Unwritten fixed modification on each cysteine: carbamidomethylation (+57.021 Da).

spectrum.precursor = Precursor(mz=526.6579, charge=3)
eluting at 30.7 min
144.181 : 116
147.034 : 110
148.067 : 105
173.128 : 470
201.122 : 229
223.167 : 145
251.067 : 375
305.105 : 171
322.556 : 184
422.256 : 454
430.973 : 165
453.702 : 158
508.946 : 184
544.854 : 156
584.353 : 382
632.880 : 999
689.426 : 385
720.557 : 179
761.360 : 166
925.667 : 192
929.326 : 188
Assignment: TVLPPVLSIRNGRR
How sure: 60%
Lower-ranked matches: something else, 40%
Observed mass: 1576.952 Da
Marked peaks:
y10²⁺ 584.35
y11²⁺ 632.88
y11³⁺ 422.26
y12²⁺ 689.43
b2 201.12
a2 173.13

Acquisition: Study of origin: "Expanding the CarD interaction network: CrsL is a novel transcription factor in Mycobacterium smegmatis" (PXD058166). The sample under study is from Mycolicibacterium smegmatis. FLAG pull-downs were used to find interaction partners of the essential transcription factor CarD and of ApeB in Mycobacterium smegmatis. Eluates from CarD-FLAG, ApeB-FLAG and untagged wild-type strains were analysed at exponential and stationary growth phase, one run each. Proteolysis: trypsin. These are HCD spectra acquired on Orbitrap Fusion Lumos.